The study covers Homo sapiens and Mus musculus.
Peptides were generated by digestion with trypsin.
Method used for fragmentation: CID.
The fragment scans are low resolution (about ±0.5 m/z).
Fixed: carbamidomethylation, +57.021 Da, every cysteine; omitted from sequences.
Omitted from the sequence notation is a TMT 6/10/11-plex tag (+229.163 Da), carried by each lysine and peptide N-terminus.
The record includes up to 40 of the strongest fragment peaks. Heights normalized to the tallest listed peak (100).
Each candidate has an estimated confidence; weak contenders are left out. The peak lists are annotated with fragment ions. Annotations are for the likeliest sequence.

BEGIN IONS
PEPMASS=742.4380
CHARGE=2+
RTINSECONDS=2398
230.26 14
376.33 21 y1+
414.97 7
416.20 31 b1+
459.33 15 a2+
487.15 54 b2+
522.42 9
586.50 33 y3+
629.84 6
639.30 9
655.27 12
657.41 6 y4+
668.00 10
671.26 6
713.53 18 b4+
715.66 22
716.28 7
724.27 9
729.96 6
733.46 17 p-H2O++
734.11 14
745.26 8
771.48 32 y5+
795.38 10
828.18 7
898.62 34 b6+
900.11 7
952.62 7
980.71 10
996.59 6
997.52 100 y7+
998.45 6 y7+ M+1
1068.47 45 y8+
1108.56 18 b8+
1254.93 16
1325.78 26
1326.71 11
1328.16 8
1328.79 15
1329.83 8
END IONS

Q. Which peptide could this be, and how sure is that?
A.
- WAPENAPLK: very high

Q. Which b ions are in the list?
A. b1, b2, b4, b6 and b8.

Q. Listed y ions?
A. y1, y3, y4, y5, y7 and y8.